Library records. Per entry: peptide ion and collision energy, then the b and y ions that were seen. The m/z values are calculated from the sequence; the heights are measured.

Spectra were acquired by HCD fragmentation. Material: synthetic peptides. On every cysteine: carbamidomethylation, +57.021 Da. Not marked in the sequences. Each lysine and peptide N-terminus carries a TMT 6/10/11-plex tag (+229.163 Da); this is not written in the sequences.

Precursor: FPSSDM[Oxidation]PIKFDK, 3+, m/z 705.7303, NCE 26
376.28,500 (y1)
377.24,699 (b1)
603.39,200 (y6^2)
638.37,100 (y3)
676.90,799 (y7^2)
739.41,100 (b9^2)
763.38,699 (b5)
869.98,599 (y11^2)
870.46,999 (b11^2)

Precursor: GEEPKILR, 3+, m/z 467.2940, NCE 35
175.12,999 (y1)
287.19,30 (b1)
288.20,40 (y2)
401.29,20 (y3)
416.23,90 (b2)
428.30,480 (y5^2)
492.82,50 (y6^2)
500.30,300 (b5^2)
545.28,110 (b3)
556.84,180 (b6^2)
557.35,100 (y7^2)
613.38,170 (b7^2)

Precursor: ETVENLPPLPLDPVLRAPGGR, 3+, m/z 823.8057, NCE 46
175.12,200 (y1)
229.13,70 (y5^2)
232.14,20 (y2)
289.16,20 (y3)
307.18,40 (y6^2)
359.21,460 (b1)
363.72,50 (y7^2)
386.21,320 (y4)
413.26,20 (y8^2)
457.25,330 (y5)
460.26,609 (b2)
461.78,999 (y9^2)
559.33,460 (b3)
624.36,40 (y12^2)
688.37,789 (b4)
726.44,10 (y7)
729.43,20 (y14^2)
777.96,20 (y15^2)
802.41,989 (b5)
915.50,170 (b6)
922.56,130 (y9)

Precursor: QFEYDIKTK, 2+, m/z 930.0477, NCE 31
358.23,509 (b1)
376.28,240 (y1)
474.34,460 (y4^2)
477.32,240 (y2)
505.30,190 (b2)
531.85,40 (y5^2)
613.38,150 (y6^2)
634.34,330 (b3)
677.90,40 (y7^2)
691.89,130 (b7^2)
742.41,100 (b8^2)
751.44,280 (y8^2)
797.40,150 (b4)
834.58,300 (y3)
912.43,999 (b5)
947.67,889 (y4)
1025.51,200 (b6)
1062.69,190 (y5)
1225.76,320 (y6)
1354.80,210 (y7)
1382.77,130 (b7)
1483.82,90 (b8)
1501.87,370 (y8)

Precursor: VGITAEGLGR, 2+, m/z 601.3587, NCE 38
175.12,559 (y1)
232.14,110 (y2)
329.24,569 (b1)
345.22,30 (y3)
386.26,390 (b2)
402.25,999 (y4)
499.34,340 (b3)
531.29,70 (y5)
600.39,390 (b4)
602.33,140 (y6)
671.43,330 (b5)
703.37,260 (y7)
800.47,390 (b6)
816.46,90 (y8)
857.49,569 (b7)
873.48,789 (y9)
970.58,110 (b8)
1027.60,160 (b9)

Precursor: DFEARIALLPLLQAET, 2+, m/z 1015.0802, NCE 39
120.07,40 (y1)
249.11,10 (y2)
345.20,999 (b1)
448.20,20 (y4)
492.27,50 (b2)
573.33,200 (b8^2)
621.31,90 (b3)
629.87,240 (b9^2)
678.40,330 (b10^2)
692.35,30 (b4)
734.94,370 (b11^2)
771.42,30 (y7)
791.48,190 (b12^2)
848.45,20 (b5)
855.51,220 (b13^2)
891.03,40 (b14^2)
955.55,30 (b15^2)
1032.57,30 (b7)
1145.65,80 (b8)
1258.74,80 (b9)
1337.82,30 (y12)
1408.85,60 (y13)
1468.87,30 (b11)
1581.96,20 (b12)
1684.96,80 (y15)

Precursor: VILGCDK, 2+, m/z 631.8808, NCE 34
329.24,969 (b1)
376.28,999 (y1)
442.32,749 (b2)
491.30,80 (y2)
555.41,440 (b3)
612.43,130 (b4)
651.33,160 (y3)
708.35,689 (y4)
772.46,60 (b5)
821.44,589 (y5)
887.49,549 (b6)
934.52,729 (y6)

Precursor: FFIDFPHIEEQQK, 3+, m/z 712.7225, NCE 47
376.28,260 (y1)
377.24,350 (b1)
504.33,110 (y2)
524.31,350 (b2)
567.30,20 (b7^2)
632.39,50 (y3)
637.39,110 (b3)
752.42,999 (b4)
761.44,40 (y4)
890.48,60 (y5)
899.49,220 (b5)
1003.56,30 (y6)